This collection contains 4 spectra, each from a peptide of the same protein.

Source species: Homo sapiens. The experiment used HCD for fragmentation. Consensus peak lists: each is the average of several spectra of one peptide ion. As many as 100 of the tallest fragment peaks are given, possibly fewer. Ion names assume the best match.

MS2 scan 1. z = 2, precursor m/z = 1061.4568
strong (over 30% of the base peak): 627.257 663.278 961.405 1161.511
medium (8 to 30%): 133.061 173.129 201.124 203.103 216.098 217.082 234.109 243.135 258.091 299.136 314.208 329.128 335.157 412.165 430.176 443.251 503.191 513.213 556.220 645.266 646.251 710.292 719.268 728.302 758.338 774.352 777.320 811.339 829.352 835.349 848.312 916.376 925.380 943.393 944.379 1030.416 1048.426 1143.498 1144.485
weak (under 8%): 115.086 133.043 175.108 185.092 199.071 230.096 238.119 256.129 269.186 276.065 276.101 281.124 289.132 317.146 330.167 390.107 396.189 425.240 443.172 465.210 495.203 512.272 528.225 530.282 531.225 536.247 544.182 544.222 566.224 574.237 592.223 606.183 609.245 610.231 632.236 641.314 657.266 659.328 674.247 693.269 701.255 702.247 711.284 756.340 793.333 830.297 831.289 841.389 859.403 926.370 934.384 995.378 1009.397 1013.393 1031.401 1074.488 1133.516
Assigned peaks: 133.061 (y1 +N); 234.109 (y2 +T); 335.157 (y3 +T); 566.224 (y5 +C[Carbamidomethyl]A); 663.278 (y6 +P); 777.320 (y7 +N); 961.405 (y9 +PS); 1074.488 (y10 +L); 201.124 (b2 +SL); 314.208 (b3 +L); 443.251 (b4 +E); 530.282 (b5 +S); 659.328 (b6 +E); 774.352 (b7 +D); 934.384 (b8 +C[Carbamidomethyl]); 1048.426 (b9 +N); 1161.511 (b10 +L); 216.098 (y2-H2O); 217.082 (y2-NH3); 317.146 (y3-H2O); 645.266 (y6-H2O); 646.251 (y6-NH3); 943.393 (y9-H2O); 944.379 (y9-NH3); 425.240 (b4-H2O); 512.272 (b5-H2O); 641.314 (b6-H2O); 756.340 (b7-H2O); 916.376 (b8-H2O); 1030.416 (b9-H2O); 1031.401 (b9-NH3); 1143.498 (b10-H2O); 1144.485 (b10-NH3); 173.129 (a2); 1133.516 (a10); 175.108 (internal-TT-CO); 185.092 (internal-PS); 203.103 (internal-TT); 230.096 (internal-PC[Carbamidomethyl]-CO); 243.135 (internal-LE); 258.091 (internal-PC[Carbamidomethyl]); 276.065 (internal-DC[Carbamidomethyl]); 281.124 (internal-PSN-H2O); 299.136 (internal-PSN); 329.128 (internal-PC[Carbamidomethyl]A); 330.167 (internal-LES); 390.107 (internal-DC[Carbamidomethyl]N); 396.189 (internal-PSNP); 430.176 (internal-PC[Carbamidomethyl]AT); 443.172 (internal-NPC[Carbamidomethyl]A); 503.191 (internal-DC[Carbamidomethyl]NL); 531.225 (internal-PC[Carbamidomethyl]ATT); 556.220 (internal-PSNPC[Carbamidomethyl]); 627.257 (internal-PSNPC[Carbamidomethyl]A); 133.043 (immonium C(cam))
Best match: SLLESEDC[Carbamidomethyl]NLPSNPC[Carbamidomethyl]ATTN, 99%

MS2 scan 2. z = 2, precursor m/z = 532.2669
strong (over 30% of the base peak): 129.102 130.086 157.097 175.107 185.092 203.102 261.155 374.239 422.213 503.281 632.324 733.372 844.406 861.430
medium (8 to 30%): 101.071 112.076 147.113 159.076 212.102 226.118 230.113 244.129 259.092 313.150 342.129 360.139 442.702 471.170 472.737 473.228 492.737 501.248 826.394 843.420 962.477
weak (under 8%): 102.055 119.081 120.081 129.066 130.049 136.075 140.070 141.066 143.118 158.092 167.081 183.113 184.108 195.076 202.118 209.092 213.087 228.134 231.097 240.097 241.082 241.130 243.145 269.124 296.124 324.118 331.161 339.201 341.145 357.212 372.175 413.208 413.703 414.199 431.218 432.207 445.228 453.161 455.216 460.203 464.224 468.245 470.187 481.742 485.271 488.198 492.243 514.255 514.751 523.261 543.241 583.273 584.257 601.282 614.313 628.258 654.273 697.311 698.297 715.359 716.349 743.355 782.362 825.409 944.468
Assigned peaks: 147.113 (y1 +K); 261.155 (y2 +N); 374.239 (y3 +L); 503.281 (y4 +E); 632.324 (y5 +E); 733.372 (y6 +T); 861.430 (y7 +Q); 431.218 (y7++); 962.477 (y8 +T); 481.742 (y8++); 203.102 (b2 +TT); 331.161 (b3 +Q); 432.207 (b4 +T); 129.102 (y1-H2O); 130.086 (y1-NH3); 243.145 (y2-H2O); 244.129 (y2-NH3); 357.212 (y3-NH3); 485.271 (y4-H2O); 614.313 (y5-H2O); 715.359 (y6-H2O); 716.349 (y6-NH3); 843.420 (y7-H2O); 844.406 (y7-NH3); 422.213 (y7-H2O++); 944.468 (y8-H2O); 472.737 (y8-H2O++); 473.228 (y8-NH3++); 185.092 (b2-H2O); 313.150 (b3-H2O); 414.199 (b4-H2O); 543.241 (b5-H2O); 175.107 (a2); 523.261 (parent-H2O++); 202.118 (internal-TQ-CO); 212.102 (internal-TQ-H2O); 213.087 (internal-TE-H2O); 228.134 (internal-LN); 230.113 (internal-TQ); 231.097 (internal-TE); 241.082 (internal-EE-H2O); 259.092 (internal-EE); 342.129 (internal-TEE-H2O); 360.139 (internal-TEE); 372.175 (internal-EEL); 460.203 (internal-TQTE); 488.198 (internal-QTEE); 101.071 (immonium Q); 102.055 (immonium E)
Best match: TTQTEELNK, 99%

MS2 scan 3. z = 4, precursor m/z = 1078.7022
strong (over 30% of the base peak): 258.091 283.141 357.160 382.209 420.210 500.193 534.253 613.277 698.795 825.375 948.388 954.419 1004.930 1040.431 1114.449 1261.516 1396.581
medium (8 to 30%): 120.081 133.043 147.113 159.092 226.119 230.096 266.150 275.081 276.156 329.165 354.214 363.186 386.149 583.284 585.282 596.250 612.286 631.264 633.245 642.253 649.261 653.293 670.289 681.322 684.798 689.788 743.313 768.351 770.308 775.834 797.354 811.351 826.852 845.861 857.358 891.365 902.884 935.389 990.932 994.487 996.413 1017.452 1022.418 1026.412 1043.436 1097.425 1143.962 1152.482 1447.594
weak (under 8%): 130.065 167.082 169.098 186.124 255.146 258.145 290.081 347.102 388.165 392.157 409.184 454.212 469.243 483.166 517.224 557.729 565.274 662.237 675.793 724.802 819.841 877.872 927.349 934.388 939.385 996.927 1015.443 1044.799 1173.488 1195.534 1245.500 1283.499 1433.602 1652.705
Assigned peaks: 147.113 (y1 +K); 276.156 (y2 +E); 363.186 (y3 +S); 420.210 (y4 +G); 534.253 (y5 +N); 681.322 (y6 +F); 768.351 (y7 +S); 825.375 (y8 +G); 954.419 (y9 +E); 1114.449 (y10 +C[Carbamidomethyl]); 557.729 (y10++); 1261.516 (y11 +F); 631.264 (y11++); 1447.594 (y12 +W); 1152.482 (y20++); 258.091 (b2 +PC[Carbamidomethyl]); 357.160 (b3 +V); 454.212 (b4 +P); 935.389 (b8); 1022.418 (b9 +S); 1283.499 (b11 +C[Carbamidomethyl]T); 642.253 (b11++); 1396.581 (b12 +L); 698.795 (b12++); 775.834 (b14++ +PG); 811.351 (b15++ +A); 891.365 (b16++ +C[Carbamidomethyl]); 948.388 (b17++ +N); 1004.930 (b18++ +I); 1195.534 (b22++); 258.145 (y2-H2O); 517.224 (y5-NH3); 1097.425 (y10-NH3); 1143.962 (y20-NH3++); 633.245 (b11-H2O++); 689.788 (b12-H2O++); 939.385 (b17-H2O++); 996.413 (b18-NH3++); 230.096 (a2); 329.165 (a3); 169.098 (internal-PA); 226.119 (internal-PGA); 275.081 (internal-C[Carbamidomethyl]N); 283.141 (internal-PAN); 290.081 (internal-C[Carbamidomethyl]E); 347.102 (internal-C[Carbamidomethyl]EG); 382.209 (internal-PANV); 386.149 (internal-PGAC[Carbamidomethyl]); 388.165 (internal-C[Carbamidomethyl]NI); 469.243 (internal-PANVS); 500.193 (internal-PGAC[Carbamidomethyl]N); 583.284 (internal-PANVSN); 613.277 (internal-PGAC[Carbamidomethyl]NI); 120.081 (immonium F); 133.043 (immonium C(cam)); 159.092 (immonium W); 996.927 (b18-NH3++ isotope)
Best match: PC[Carbamidomethyl]VPPSC[Carbamidomethyl]HSC[Carbamidomethyl]TLPGAC[Carbamidomethyl]NIPANVSNC[Carbamidomethyl]NWFC[Carbamidomethyl]EGSFNGSEK, 99%

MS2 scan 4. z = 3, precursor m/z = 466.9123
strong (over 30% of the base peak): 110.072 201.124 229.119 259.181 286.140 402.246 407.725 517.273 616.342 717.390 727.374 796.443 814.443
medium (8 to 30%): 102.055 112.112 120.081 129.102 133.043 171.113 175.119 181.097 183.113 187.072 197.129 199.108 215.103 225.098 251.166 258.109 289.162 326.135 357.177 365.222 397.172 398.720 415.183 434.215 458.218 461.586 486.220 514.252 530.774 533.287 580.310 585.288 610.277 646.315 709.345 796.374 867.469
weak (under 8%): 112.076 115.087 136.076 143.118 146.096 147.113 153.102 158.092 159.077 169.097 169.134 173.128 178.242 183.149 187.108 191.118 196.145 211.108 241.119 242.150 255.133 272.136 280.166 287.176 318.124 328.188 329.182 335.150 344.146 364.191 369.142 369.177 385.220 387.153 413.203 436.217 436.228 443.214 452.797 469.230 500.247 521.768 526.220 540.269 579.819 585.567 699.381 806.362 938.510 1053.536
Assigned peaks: 175.119 (y1 +R); 289.162 (y2 +N); 402.246 (y3 +L); 517.273 (y4 +D); 616.342 (y5 +V); 717.390 (y6 +T); 814.443 (y7 +P); 407.725 (y7++); 229.119 (b2 +VE); 328.188 (b3 +V); 443.214 (b4 +D); 514.252 (b5 +A); 585.288 (b6 +A); 158.092 (y1-NH3); 272.136 (y2-NH3); 385.220 (y3-NH3); 500.247 (y4-NH3); 699.381 (y6-H2O); 398.720 (y7-H2O++); 867.469 (y8-H2O); 938.510 (y9-H2O); 1053.536 (y10-H2O); 211.108 (b2-H2O); 201.124 (a2); 159.077 (internal-DA-CO); 169.097 (internal-AP); 171.113 (internal-PT-CO); 181.097 (internal-PT-H2O); 187.072 (internal-DA); 187.108 (internal-VD-CO); 199.108 (internal-PT); 215.103 (internal-VD); 258.109 (internal-DAA); 286.140 (internal-VDA); 326.135 (internal-EVD-H2O); 344.146 (internal-EVD); 357.177 (internal-VDAA); 413.203 (internal-PTVD); 415.183 (internal-EVDA); 102.055 (immonium E)
Best match: VEVDAAPTVDLNR, 99%

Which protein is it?
Keratin, type I cuticular Ha1 (KRT31, Q15323).

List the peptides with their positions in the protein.
PCVPPSCHSCTLPGACNIPANVSNCNWFCEGSFNGSEK (20-57), VEVDAAPTVDLNR (211-223), TTQTEELNK (248-256), SLLESEDCNLPSNPCATTN (358-376).

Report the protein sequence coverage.
That is 79 of 416 residues, so 19%.